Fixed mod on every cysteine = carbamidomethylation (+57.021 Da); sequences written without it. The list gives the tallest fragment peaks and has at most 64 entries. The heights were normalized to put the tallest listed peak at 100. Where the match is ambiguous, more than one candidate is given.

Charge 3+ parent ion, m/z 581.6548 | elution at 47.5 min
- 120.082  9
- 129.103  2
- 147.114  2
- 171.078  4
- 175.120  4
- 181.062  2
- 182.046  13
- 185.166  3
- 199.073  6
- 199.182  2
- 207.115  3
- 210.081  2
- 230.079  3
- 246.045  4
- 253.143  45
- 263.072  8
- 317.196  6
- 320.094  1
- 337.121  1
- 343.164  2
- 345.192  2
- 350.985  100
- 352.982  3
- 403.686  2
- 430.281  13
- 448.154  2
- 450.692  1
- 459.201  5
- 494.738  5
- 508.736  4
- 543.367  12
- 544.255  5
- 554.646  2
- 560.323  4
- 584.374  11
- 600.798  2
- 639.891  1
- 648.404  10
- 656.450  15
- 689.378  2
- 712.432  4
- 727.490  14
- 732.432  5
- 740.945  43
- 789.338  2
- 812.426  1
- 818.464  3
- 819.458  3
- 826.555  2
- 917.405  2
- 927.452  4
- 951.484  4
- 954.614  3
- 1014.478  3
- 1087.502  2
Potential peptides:
1) DM(ox)GQQGRQVALLLAAR (confidence 0.99)
Modifications: oxidation on M2; Calculated mass: 1741.9257 Da; Explained intensity: 45%; Backbone bonds with an ion: 12 of 15; Source protein: Tigger transposable element-derived protein 3 (TIGD3, Q6B0B8); Taxon: Homo sapiens
Matched peaks: 175.120 = y1; 199.073 = b2-CH4SO; 263.072 = b2; 317.196 = y3; 320.094 = b3; 430.281 = y4; 448.154 = b4; 450.692 = b8-NH3++; 459.201 = b8++; 508.736 = b9++; 543.367 = y5; 544.255 = b10++; 560.323 = prec-CH4SO+++; 584.374 = y11++; 600.798 = b11++; 639.891 = y12-NH3++; 648.404 = y12++; 656.450 = y6; 712.432 = y13++; 727.490 = y7; 732.432 = y14-NH3++; 740.945 = y14++; 789.338 = b7; 826.555 = y8; 917.405 = b8; 954.614 = y9; 1087.502 = b10

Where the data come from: The material is from Homo sapiens. Enzymatic digestion was performed using trypsin. Fragmentation was carried out by HCD.